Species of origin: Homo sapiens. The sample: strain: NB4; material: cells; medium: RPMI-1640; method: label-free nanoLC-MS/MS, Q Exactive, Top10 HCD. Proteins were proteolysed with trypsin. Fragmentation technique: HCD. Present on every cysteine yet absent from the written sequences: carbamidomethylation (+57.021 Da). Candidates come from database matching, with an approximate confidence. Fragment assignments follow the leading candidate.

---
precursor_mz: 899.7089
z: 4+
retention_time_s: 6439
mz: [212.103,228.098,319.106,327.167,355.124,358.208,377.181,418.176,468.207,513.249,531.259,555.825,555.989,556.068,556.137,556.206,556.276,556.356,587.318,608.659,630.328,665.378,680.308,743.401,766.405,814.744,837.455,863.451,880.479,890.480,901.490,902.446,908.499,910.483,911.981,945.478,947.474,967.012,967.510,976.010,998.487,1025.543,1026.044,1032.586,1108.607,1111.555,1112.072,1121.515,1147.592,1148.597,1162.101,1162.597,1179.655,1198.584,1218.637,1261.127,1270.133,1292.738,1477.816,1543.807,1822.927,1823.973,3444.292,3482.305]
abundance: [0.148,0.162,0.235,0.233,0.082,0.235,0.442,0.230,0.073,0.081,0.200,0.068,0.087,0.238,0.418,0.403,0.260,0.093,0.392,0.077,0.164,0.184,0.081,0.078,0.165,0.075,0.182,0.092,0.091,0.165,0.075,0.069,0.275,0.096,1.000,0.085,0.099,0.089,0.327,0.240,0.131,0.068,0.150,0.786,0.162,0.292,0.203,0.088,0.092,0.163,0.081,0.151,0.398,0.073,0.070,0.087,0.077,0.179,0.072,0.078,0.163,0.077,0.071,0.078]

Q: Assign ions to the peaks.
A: 358.208 [y4], 665.378 [y7], 837.455 [y9], 908.499 [y10], 1108.607 [y12], 1179.655 [y13], 1292.738 [y14], 1477.816 [y16], 863.451 [y18^2], 1822.927 [y19], 911.981 [y19^2], 976.010 [y20^2], 1025.543 [y21^2], 1111.555 [y23^2], 1162.101 [y24^2], 319.106 [b3], 418.176 [b4], 531.259 [b5], 630.328 [b6], 945.478 [b9], 890.480 [y10-H2O], 967.012 [y20-H2O^2], 967.510 [y20-NH3^2], 1261.127 [y27-NH3^2], 513.249 [b5-H2O], 212.103 [PGG internal], 327.167 [QPT internal], 1026.044 [y21^2 M+1], 1162.597 [y24^2 M+1]

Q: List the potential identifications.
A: SACVLVSDILGSATGDVQPTM[Oxidation]NAIASLAATGLHPGGK - near certain

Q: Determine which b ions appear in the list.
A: b3, b4, b5, b6 and b9.